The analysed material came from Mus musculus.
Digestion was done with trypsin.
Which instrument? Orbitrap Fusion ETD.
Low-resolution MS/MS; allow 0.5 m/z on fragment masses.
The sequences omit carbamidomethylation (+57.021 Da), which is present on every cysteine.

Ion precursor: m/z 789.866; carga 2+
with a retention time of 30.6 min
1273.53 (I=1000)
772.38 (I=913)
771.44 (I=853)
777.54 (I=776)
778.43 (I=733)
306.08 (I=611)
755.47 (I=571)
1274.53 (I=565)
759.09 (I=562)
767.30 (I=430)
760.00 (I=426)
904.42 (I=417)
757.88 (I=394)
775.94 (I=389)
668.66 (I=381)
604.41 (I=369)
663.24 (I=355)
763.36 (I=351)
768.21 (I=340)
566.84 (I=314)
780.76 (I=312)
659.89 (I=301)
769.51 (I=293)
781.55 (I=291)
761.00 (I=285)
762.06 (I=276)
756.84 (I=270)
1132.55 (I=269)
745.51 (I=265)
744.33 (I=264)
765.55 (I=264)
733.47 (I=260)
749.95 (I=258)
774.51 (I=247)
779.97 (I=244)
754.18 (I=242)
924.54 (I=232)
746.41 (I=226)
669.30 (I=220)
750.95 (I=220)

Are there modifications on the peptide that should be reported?
None.

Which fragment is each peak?
y2 +MR (306.08) | y5 +NKD (663.24) | y7 +QI (904.42) | y10++ +GMD (604.41) | y11++ +E (668.66) | y12++ +E (733.47) | b11 (1273.53) | y9-H2O (1132.55) | prec-H2O++ (780.76) | b11 M+1 (1274.53)

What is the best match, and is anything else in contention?
IEEGMDQINKDMR - 99%

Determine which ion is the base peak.
The ion b11 gives the peak at m/z 1273.53; it corresponds to the first 11 residues (IEEGMDQINKD), charge 1+.